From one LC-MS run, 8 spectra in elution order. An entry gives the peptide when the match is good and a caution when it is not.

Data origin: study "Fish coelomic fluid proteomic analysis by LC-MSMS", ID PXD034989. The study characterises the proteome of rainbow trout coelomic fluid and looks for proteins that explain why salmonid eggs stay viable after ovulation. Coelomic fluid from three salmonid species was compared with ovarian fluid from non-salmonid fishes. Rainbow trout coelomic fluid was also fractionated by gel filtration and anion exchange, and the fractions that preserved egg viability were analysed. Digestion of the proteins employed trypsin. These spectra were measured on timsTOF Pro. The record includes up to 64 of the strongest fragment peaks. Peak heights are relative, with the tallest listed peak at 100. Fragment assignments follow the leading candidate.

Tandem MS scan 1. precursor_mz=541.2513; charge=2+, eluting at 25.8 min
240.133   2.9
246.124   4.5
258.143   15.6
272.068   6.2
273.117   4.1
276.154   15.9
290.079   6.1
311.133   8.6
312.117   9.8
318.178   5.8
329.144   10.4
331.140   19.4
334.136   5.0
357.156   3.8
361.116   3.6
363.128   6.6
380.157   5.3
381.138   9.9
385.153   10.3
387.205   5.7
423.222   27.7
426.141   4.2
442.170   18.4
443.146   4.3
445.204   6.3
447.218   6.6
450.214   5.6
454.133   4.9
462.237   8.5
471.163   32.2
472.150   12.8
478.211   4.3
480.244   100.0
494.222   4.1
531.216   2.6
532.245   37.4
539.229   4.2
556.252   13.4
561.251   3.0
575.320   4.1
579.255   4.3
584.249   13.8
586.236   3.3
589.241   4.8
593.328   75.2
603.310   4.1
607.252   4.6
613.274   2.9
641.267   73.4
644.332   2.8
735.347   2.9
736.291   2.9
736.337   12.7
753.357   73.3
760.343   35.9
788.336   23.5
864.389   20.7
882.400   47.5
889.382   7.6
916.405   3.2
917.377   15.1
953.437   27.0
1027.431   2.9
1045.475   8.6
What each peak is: y2-H2O = 258.143 | internal EC(+57.02)-H2O = 272.068 | y2 = 276.154 | internal EC(+57.02) = 290.079 | b3-H2O = 311.133 | b3-NH3 = 312.117 | internal LGF = 318.178 | b3 = 329.144 | internal C(+57.02)LG = 331.140 | internal GFE = 334.136 | internal AEC(+57.02) = 361.116 | y3 = 423.222 | y4-H2O = 462.237 | b4-H2O = 471.163 | b4-NH3 = 472.150 | internal C(+57.02)LGF = 478.211 | y4 = 480.244 | parent-H2O^2 = 532.245 | y5-H2O = 575.320 | b5-H2O = 584.249 | y5 = 593.328 | b6-H2O = 641.267 | y6-H2O = 735.347 | y6-NH3 = 736.337 | y6 = 753.357 | b7-H2O = 788.336 | y7-H2O = 864.389 | y7 = 882.400 | b8-H2O = 917.377 | y8 = 953.437
Assignment: QAEC(+57.02)LGFEK (99%)
Chemical formula: C46H72N12O16S

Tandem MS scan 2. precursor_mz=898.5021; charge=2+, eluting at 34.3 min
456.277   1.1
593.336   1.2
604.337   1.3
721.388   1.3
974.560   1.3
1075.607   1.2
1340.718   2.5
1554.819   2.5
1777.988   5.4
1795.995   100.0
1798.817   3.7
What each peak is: b4 = 456.277 | b5 = 593.336 | y5 = 604.337 | b6 = 721.388 | y9 = 974.560 | y10 = 1075.607 | y12 = 1340.718 | y14 = 1554.819 | parent = 1795.995
Assignment: LKVDHQTGSLIITNTR (90%)
Chemical formula: C77H134N24O25

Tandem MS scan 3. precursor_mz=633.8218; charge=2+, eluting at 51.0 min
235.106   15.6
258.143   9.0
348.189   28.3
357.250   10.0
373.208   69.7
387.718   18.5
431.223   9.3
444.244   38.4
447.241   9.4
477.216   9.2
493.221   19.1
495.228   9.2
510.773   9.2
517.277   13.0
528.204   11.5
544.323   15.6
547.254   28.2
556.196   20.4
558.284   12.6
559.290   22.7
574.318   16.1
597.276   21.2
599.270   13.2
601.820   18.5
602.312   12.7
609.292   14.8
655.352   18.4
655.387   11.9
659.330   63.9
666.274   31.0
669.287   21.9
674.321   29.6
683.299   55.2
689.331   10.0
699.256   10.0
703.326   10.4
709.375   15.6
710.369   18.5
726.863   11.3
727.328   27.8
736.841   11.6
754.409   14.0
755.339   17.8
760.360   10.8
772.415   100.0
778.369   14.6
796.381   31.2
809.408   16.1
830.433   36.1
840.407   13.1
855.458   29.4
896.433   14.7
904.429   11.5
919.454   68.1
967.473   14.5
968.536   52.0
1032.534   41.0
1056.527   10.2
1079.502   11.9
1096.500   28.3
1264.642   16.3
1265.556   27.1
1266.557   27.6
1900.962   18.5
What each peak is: b2 = 235.106 | y2-H2O = 258.143 | b3 = 348.189 | y3 = 373.208 | b4-CH4SO = 431.223 | y4 = 444.244 | b4-H2O = 477.216 | b4 = 495.228 | y5 = 558.284 | parent-CH4SO^2 = 601.820 | y6 = 659.330 | y7-H2O = 754.409 | y7 = 772.415 | b8-CH4SO = 830.433 | y8-CH4SO = 855.458 | y8 = 919.454 | y9-CH4SO = 968.536 | y9 = 1032.534 | b10-CH4SO = 1056.527
Assignment: SFLM(+15.99)LTNAPEK (99%)
Chemical formula: C56H91N13O18S

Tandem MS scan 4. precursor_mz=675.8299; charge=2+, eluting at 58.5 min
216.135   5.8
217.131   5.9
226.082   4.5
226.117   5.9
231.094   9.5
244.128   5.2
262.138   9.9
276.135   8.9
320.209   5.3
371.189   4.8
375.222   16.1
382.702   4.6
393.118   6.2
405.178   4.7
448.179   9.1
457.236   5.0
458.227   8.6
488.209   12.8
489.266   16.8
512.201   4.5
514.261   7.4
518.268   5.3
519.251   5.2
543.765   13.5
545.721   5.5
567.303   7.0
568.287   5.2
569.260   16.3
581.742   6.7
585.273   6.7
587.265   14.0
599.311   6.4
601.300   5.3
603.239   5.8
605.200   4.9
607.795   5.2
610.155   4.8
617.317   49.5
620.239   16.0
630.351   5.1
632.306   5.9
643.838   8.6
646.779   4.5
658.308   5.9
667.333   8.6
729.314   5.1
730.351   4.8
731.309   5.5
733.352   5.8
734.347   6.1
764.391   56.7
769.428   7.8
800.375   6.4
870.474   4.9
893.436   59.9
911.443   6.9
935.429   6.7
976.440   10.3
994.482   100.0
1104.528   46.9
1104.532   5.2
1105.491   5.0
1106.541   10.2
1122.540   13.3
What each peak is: y2-H2O = 244.128 | y2 = 262.138 | internal FQ = 276.135 | y3 = 375.222 | y6^2 = 382.702 | internal EFQ = 405.178 | b4 = 458.227 | y4 = 489.266 | b5-H2O = 569.260 | b5 = 587.265 | y5-H2O = 599.311 | y5 = 617.317 | b6 = 734.347 | y6 = 764.391 | y7 = 893.436 | b8 = 976.440 | y8 = 994.482 | y9-H2O = 1104.532 | y9 = 1122.540
Assignment: DLQTEFQNIDK (99%)
Chemical formula: C58H91N15O22

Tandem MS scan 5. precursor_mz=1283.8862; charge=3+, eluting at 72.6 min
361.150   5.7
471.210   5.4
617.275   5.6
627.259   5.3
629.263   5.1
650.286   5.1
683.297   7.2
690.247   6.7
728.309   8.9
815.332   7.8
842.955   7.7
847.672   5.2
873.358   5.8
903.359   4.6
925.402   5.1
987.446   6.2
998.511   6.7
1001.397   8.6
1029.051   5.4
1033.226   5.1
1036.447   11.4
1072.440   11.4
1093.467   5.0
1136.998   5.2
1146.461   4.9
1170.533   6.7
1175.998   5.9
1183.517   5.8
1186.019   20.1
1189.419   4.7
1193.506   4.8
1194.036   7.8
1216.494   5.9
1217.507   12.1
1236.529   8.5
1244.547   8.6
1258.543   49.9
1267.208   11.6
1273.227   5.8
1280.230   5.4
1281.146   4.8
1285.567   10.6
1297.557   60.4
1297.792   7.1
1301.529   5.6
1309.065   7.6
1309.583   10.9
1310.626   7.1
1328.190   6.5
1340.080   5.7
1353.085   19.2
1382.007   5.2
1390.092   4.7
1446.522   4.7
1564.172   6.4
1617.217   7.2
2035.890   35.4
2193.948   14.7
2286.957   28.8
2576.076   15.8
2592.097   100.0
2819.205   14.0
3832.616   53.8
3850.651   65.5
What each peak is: b3 = 361.150 | b5 = 617.275 | y5 = 627.259 | y6 = 728.309 | y7 = 815.332 | b8 = 903.359 | y18^2 = 925.402 | y9 = 1001.397 | y10 = 1072.440 | y23^2 = 1183.517 | y12 = 1216.494 | b11 = 1258.543 | y26^2 = 1353.085 | y19 = 2035.890 | y21 = 2193.948 | b21 = 2286.957 | y25 = 2592.097 | y27 = 2819.205
Assignment: WSSQQGNDQNLPEGDGTWANTVTFGSAEGSTSDDYK (90%)
Chemical formula: C162H233N45O65

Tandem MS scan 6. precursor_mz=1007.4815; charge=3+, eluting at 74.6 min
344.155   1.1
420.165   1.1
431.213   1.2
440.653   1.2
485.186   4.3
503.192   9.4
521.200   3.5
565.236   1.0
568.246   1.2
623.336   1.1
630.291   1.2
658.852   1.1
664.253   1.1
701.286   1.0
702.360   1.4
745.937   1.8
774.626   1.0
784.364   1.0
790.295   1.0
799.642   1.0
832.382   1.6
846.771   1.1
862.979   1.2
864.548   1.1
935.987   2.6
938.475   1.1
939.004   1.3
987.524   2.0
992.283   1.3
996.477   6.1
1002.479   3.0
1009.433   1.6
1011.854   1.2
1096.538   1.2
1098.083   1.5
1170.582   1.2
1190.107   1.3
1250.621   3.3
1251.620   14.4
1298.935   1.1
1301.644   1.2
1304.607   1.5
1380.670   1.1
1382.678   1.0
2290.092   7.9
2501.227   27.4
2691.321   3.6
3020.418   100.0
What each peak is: b5-H2O = 503.192 | b5 = 521.200 | y11^2 = 658.852 | y12^2 = 702.360 | b8 = 832.382 | y16^2 = 935.987 | y22^2 = 1250.621 | y20 = 2290.092 | parent = 3020.418
Assignment: C(+57.02)TASTPLTGC(+57.02)TPPC(+57.02)LSWYLQKPGEAPK (60%)

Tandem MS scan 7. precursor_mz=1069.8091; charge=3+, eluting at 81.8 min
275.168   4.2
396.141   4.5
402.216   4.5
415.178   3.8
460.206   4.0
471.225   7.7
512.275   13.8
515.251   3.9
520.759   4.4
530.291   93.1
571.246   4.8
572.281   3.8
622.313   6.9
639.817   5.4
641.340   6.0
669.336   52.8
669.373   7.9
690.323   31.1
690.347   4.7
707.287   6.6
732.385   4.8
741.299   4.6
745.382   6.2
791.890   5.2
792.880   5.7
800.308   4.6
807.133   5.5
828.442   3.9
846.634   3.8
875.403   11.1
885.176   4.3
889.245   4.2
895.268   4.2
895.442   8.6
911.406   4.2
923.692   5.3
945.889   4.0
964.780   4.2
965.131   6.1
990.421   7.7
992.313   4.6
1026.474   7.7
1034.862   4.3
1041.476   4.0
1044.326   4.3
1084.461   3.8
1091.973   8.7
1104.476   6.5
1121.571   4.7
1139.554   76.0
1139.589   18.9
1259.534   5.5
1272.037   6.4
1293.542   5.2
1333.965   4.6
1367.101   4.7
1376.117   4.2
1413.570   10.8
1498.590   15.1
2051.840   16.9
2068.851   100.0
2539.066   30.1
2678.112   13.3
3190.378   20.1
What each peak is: y2 = 275.168 | internal IPEM = 471.225 | y5-H2O = 512.275 | y5 = 530.291 | a6 = 641.340 | b6 = 669.336 | y6 = 690.323 | y13-NH3^2 = 741.299 | y8 = 875.403 | b8 = 895.442 | y9 = 990.421 | b9 = 1026.474 | y10 = 1104.476 | b10 = 1139.554 | y13 = 1498.590 | y18-NH3 = 2051.840 | y18 = 2068.851 | y22 = 2539.066 | b23 = 2678.112
Assignment: LGQC(+57.02)PIPEMIPLC(+57.02)AESC(+57.02)FNDGQC(+57.02)PGTQK (90%)
Chemical formula: C133H211N37O45S5

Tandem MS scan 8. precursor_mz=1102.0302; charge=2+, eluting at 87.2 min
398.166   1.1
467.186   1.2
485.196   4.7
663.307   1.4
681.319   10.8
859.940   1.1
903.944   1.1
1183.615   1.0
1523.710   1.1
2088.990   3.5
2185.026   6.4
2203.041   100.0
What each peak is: b4 = 398.166 | b5-H2O = 467.186 | b5 = 485.196 | b7-H2O = 663.307 | b7 = 681.319 | y14^2 = 859.940 | y18 = 2088.990 | parent = 2203.041
Assignment: NPDASPVPWC(+57.02)YTADLLVER (60%)